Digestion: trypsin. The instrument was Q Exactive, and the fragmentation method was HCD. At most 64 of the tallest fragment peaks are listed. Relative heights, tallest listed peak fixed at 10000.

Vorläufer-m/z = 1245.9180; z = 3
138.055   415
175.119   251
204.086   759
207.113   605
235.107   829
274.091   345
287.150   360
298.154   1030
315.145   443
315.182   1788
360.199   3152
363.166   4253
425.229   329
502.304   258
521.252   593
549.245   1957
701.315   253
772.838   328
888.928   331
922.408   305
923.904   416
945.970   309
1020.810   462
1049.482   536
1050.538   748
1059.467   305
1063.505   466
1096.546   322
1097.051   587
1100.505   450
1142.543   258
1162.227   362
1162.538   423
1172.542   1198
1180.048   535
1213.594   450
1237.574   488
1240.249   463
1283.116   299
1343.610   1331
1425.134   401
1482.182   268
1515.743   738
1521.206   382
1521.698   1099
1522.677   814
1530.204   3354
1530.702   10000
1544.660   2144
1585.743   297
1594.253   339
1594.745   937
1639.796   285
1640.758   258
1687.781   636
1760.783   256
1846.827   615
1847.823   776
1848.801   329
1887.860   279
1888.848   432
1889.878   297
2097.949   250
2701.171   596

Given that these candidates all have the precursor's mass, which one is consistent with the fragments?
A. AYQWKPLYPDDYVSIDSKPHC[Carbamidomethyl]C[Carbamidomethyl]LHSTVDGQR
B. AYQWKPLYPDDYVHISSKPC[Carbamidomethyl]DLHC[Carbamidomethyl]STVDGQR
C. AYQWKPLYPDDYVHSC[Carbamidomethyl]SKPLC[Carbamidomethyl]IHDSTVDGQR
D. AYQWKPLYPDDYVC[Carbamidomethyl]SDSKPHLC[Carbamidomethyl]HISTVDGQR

AYQWKPLYPDDYVHISSKPC[Carbamidomethyl]DLHC[Carbamidomethyl]STVDGQR, listed as B.

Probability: 99%
Annotated peaks: 175.119 = y1 | 207.113 = a2 | 235.107 = b2 | 287.150 = QW-CO internal | 315.145 = QW internal | 315.182 = WK internal | 360.199 = y3 | 363.166 = b3 | 502.304 = KPLY internal | 521.252 = a4 | 549.245 = b4 | 701.315 = PLYPDD internal | 772.838 = y13²⁺ | 888.928 = b14²⁺ | 922.408 = y8 | 923.904 = y16²⁺ | 1050.538 = b8 | 1059.467 = y9 | 1096.546 = b18²⁺ | 1097.051 = b18²⁺ M+1 | 1172.542 = y10 | 1180.048 = y20²⁺ | 1237.574 = y21²⁺ | 1240.249 = p-NH3³⁺ | 1343.610 = y23²⁺ | 1425.134 = y24²⁺ | 1521.206 = y26-H2O²⁺ | 1521.698 = y26-NH3²⁺ | 1522.677 = b12-H2O | 1530.204 = y26²⁺ | 1530.702 = y26²⁺ M+1 | 1544.660 = y13 | 1585.743 = y27-NH3²⁺ | 1594.253 = y27²⁺ | 1594.745 = y27²⁺ M+1 | 1639.796 = b13 | 1846.827 = y16 | 1847.823 = y16 M+1